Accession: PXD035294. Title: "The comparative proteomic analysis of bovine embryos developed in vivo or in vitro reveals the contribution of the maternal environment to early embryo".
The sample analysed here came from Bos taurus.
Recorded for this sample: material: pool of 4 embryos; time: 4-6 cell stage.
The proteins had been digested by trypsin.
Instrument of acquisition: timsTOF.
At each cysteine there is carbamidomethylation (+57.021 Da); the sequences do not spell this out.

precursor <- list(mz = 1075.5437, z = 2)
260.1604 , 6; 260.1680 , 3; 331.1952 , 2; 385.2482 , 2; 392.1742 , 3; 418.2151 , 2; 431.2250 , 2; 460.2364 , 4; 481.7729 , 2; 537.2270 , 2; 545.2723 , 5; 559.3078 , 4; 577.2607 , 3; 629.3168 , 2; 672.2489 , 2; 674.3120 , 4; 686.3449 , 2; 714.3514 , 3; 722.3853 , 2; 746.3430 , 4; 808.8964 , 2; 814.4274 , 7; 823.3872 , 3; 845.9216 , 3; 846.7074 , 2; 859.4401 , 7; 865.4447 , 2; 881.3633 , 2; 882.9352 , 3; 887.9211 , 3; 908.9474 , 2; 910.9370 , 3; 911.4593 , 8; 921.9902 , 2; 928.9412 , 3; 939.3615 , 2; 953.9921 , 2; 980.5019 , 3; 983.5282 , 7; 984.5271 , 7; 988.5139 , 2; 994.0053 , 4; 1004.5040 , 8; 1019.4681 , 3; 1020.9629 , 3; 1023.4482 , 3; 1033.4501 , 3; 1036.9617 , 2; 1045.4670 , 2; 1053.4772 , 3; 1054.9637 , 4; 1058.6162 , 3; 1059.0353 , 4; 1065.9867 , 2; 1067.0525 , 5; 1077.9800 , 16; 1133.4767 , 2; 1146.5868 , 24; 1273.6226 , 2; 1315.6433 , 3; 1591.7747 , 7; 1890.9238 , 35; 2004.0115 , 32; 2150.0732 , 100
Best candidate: GRLDSGQVGLYPANYVEAIQ
Conf.: 0.90
Formula: C95H148N26O31
Theoretical neutral mass: 2149.0804 Da
Explained intensity: 64%
Backbone bonds with an ion: 8 of 19
Protein match: Protein kinase C and casein kinase substrate in neurons 2 (PACSIN2, Q1RMR9)
Residues: 467-486
Taxon: Bos taurus
Order not fixed by the main ion series: G1-Q7, V8-L10, P12-Y15
Peak identities: 260.1604 [y2]; 331.1952 [y3]; 460.2364 [y4]; 559.3078 [y5]; 1004.5040 [y9]; 714.3514 [b7]; 983.5282 [b10]; 1146.5868 [b11]; 1591.7747 [b15]; 845.9216 [b16 2+]; 1890.9238 [b18]; 2004.0115 [b19]; 994.0053 [b19-NH3 2+]; 2150.0732 [p]; 431.2250 [internal GLYP]; 545.2723 [internal PANYV]; 674.3120 [internal PANYVE]; 984.5271 [b10 13C]